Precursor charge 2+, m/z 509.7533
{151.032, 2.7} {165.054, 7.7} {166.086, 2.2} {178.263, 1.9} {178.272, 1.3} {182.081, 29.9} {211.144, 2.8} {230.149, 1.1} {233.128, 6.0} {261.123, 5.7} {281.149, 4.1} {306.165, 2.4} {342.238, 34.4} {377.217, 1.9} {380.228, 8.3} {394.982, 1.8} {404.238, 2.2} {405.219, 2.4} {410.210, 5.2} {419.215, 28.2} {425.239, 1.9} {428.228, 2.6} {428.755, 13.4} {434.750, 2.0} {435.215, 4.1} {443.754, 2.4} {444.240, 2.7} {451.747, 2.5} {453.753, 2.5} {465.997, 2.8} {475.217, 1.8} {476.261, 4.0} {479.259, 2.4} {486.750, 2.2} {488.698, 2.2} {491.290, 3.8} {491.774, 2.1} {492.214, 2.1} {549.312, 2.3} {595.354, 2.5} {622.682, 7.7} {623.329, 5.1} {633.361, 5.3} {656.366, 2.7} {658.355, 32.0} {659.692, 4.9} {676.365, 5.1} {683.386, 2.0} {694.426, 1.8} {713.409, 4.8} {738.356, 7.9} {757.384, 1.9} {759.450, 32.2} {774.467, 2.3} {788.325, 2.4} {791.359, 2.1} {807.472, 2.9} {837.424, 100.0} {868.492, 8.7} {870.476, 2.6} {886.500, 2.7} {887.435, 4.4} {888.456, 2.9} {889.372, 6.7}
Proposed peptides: {"ARFTFDVY": "almost certain"}
Modifications: none
Molecular formula: C49H67N11O13
Explained intensity: 40%
Backbone bonds with an ion: 5 of 7
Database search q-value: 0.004
Organism: Homo sapiens
Observed mass: 1017.492 Da
Identified fragments:
b7 837.424
y1 182.081
b7++ 419.215
b6 738.356
b7-H2O++ 410.210
b5 623.329
y2 281.149
b4 476.261
y6 791.359

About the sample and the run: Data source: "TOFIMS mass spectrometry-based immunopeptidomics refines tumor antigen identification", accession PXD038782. The sample analysed here came from Homo sapiens. Sample details: extract: HLA ligand immunoaffinity purification; method: Orbitrap Fusion Lumos DDA. Enzyme field: none; sample not digested. For these spectra the fragmentation method was CID.